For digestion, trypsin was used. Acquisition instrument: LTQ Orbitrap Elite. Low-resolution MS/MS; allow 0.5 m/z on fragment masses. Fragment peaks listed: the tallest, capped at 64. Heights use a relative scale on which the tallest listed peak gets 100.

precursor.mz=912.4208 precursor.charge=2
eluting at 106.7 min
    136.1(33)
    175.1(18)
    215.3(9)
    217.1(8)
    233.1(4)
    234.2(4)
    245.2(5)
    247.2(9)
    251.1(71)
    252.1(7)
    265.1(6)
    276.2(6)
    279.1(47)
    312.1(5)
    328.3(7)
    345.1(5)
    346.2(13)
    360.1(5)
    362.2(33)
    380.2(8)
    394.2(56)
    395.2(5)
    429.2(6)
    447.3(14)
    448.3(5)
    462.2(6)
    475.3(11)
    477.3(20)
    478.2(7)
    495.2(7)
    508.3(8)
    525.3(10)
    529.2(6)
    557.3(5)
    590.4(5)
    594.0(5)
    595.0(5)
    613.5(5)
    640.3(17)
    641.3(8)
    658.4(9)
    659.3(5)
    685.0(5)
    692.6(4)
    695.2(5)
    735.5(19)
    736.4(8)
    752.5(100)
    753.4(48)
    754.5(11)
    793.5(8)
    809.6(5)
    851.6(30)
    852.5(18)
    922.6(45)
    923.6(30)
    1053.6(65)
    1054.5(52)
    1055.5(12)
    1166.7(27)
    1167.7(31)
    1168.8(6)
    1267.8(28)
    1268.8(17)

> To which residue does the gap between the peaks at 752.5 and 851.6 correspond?
For a gap of 99.1, the match is valine (V), with residue mass 99.1.

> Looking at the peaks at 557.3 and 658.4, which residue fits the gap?
It works out to 101.1, which fits threonine (T) (residue mass 101.0).

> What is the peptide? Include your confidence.
DYDYTIMAVPFTMTR
ID confidence: very strong

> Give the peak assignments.
136.1  immonium Y
175.1  y1
251.1  a2
276.2  y2
279.1  b2
394.2  b3
395.2  b3 isotope
508.3  y4
557.3  b4
640.3  b5-H2O
641.3  b5-H2O isotope
658.4  b5
659.3  b5 isotope
735.5  y6-NH3
736.4  y6-NH3 isotope
752.5  y6
753.4  y6 isotope
851.6  y7
852.5  y7 isotope
922.6  y8
923.6  y8 isotope
1053.6  y9
1054.5  y9 isotope
1166.7  y10
1267.8  y11
1268.8  y11 isotope

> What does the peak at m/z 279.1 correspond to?
Peak m/z 279.1 -> b2: the first 2 residues (DY), charge 1+.

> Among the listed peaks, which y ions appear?
y1, y2, y4, y6, y7, y8, y9, y10 and y11.